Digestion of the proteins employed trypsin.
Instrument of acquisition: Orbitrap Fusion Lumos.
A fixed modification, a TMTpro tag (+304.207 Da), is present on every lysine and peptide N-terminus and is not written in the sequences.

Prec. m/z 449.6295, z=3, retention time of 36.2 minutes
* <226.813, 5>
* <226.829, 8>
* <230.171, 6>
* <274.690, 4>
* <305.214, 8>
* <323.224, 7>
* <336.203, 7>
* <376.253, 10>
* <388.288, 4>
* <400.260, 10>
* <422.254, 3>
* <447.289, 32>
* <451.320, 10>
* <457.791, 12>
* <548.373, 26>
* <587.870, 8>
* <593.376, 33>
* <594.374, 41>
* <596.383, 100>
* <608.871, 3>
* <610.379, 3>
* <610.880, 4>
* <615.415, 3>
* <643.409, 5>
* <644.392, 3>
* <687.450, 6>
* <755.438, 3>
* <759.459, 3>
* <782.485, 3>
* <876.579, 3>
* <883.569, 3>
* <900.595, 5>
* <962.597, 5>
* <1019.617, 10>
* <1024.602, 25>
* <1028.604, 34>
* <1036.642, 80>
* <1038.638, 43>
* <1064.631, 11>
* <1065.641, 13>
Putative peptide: AAPVRPK (99%)
Mods: only the fixed ones; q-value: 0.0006; Observed mass: 1345.867 Da
Peak annotations: 274.690 = y2^2 | 305.214 = intact tag | 376.253 = b1 | 400.260 = b5^2 | 447.289 = b2 | 451.320 = y1 | 548.373 = y2 | 615.415 = a4 | 643.409 = b4 | 687.450 = y3-NH3 | 782.485 = b5-NH3 | 883.569 = y5-NH3 | 900.595 = y5